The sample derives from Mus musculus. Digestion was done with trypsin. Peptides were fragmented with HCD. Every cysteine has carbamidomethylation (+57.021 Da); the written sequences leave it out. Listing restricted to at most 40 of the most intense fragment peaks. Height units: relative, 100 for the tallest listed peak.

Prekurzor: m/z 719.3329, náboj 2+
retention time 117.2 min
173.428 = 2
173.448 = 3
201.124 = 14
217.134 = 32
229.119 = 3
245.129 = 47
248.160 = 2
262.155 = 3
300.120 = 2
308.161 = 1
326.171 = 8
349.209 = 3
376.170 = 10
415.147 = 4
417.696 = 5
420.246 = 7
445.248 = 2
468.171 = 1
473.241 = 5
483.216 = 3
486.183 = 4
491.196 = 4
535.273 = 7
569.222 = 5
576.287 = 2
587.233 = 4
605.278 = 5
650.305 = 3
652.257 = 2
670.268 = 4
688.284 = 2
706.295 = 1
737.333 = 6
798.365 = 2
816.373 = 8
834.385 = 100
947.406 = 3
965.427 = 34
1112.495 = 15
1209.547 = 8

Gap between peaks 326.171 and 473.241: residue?
The step is 147.070; phenylalanine (F) has residue mass 147.068 and matches it.

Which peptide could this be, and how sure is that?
{"DLPFMPSDDATTK": "99%"}

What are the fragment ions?
y2 +TK 248.160
y3 +T 349.209
y4 +A 420.246
y5 +D 535.273
y6 +D 650.305
y7 +S 737.333
y8 +P 834.385
y8++ 417.696
y9 +M 965.427
y9++ 483.216
y10 +F 1112.495
y11 +P 1209.547
y11++ 605.278
b2 +DL 229.119
b3 +P 326.171
b4 +F 473.241
y8-H2O 816.373
b3-H2O 308.161
a2 201.124
a4 445.248
internal PF-CO 217.134
internal PF 245.129
internal PSD 300.120
internal PFM 376.170
internal PSDD 415.147
internal PSDDA 486.183
internal PSDDAT 587.233

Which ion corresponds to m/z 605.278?
m/z 605.278: y11++, the last 11 residues (PFMPSDDATTK), charge 2+.

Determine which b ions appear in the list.
b2, b3 and b4.

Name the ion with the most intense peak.
What appears at m/z 834.385 is y8, namely the last 8 residues (PSDDATTK), charge 1+.